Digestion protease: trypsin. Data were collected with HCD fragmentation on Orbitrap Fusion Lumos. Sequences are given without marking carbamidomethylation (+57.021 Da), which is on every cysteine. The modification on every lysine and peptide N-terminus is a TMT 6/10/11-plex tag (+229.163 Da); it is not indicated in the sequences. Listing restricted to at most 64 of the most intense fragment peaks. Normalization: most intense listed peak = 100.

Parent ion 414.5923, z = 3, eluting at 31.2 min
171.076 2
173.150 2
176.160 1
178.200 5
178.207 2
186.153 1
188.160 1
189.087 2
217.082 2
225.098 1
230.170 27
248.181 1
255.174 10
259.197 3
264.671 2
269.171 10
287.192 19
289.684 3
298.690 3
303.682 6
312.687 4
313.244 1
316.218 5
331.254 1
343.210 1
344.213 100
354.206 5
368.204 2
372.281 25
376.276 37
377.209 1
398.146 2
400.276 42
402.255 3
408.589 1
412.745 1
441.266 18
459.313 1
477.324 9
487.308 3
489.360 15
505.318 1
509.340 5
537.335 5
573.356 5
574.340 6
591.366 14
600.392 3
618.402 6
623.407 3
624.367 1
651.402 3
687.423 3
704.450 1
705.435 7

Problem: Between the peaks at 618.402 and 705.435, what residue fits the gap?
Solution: The two peaks differ by 87.033; this matches serine (S), residue mass 87.032.

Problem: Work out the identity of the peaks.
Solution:
ion	m/z
y1 +K	376.28
y2 +L	489.36
y3 +E	618.40
y4 +S	705.44
b1 +G	287.19
b2 +L	400.28
b3 +H	537.34
b3²⁺	269.17
b4 +S	624.37
b4²⁺	312.69
b5²⁺ +E	377.21
y3-H2O	600.39
y4-H2O	687.42
y4-H2O²⁺	344.21
y5-H2O²⁺	412.75
b4-H2O²⁺	303.68
b5-H2O²⁺	368.20
a1	259.20
a2	372.28
a3	509.34
parent-H2O³⁺	408.59
int. SE-CO	189.09
int. SE	217.08
int. HS	225.10
cleaved tag	230.17

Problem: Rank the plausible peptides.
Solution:
  GLHSELK - 99%

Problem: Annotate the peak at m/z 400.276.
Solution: That peak, m/z 400.276, is b2: the first 2 residues (GL), charge 1+.